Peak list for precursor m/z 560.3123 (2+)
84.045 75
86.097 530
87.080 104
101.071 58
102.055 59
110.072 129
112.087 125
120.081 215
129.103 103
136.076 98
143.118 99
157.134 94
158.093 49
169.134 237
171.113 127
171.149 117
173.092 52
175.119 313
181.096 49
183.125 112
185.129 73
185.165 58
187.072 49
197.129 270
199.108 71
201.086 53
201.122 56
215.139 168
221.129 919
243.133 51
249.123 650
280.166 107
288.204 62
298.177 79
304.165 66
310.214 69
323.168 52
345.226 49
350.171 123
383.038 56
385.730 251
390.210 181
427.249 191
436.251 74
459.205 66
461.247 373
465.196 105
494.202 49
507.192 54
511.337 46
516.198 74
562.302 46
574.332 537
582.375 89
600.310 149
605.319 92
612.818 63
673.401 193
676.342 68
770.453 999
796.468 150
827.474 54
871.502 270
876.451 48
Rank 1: TFTPVIAGASR, 0.99
Molecular formula: C50H82N14O15
Mass error: +1.5 ppm
Bond coverage: 7 of 10
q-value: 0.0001
From protein: VTT domain-containing protein (FRAAL0031, Q0RUM5)
Precursor neutral mass: 1118.610 Da
Peaks accounted for: 86.097 imm. L/I, 112.087 imm. R-NH3, 120.081 imm. F, 157.134 int. IA-CO, 158.093 y1-NH3, 169.134 int. PV-CO, 171.113 int. TP-CO, 175.119 y1, 181.096 int. TP-H2O, 185.129 int. IA, 197.129 int. PV, 199.108 int. TP, 221.129 a2, 249.123 b2, 280.166 int. TPV-H2O, 298.177 int. TPV, 310.214 int. PVI, 350.171 b3, 385.730 y8++, 390.210 y4, 427.249 y9-H2O++, 436.251 y9++, 461.247 y5, 574.332 y6, 673.401 y7, 770.453 y8, 871.502 y9

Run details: Sample source (organism): Frankia alni ACN14a. Conditions of this sample: strain: ACN14a. Cleaved with trypsin. Instrument | Q Exactive.